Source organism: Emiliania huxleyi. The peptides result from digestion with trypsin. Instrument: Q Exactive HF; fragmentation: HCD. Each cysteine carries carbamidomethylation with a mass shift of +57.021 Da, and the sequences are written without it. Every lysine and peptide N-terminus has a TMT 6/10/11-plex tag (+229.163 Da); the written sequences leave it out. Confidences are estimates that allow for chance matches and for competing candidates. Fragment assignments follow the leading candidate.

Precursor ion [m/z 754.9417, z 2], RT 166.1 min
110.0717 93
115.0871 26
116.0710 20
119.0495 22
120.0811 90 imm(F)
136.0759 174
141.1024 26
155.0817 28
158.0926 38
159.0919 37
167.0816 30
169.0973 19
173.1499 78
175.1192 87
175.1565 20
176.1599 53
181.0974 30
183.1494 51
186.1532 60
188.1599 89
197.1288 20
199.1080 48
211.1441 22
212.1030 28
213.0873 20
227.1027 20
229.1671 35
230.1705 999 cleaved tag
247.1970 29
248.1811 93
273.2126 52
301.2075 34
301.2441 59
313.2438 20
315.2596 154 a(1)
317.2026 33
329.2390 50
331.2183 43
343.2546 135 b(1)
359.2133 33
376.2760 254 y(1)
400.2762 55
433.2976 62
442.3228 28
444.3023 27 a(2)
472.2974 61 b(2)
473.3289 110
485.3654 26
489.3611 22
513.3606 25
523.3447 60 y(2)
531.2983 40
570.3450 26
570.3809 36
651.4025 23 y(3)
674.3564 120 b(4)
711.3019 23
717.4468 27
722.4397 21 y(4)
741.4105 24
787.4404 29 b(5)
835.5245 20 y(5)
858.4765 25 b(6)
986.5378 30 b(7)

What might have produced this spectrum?
LESDLAQFK
Estimated confidence: very high, 99%

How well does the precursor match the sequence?
The theoretical m/z is 754.9399, which gives an error of +2.4 ppm.

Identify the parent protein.
Uncharacterized protein (EMIHUDRAFT_435251, R1EEG2), residues 165 to 173; number of other genes with the same peptide: 2.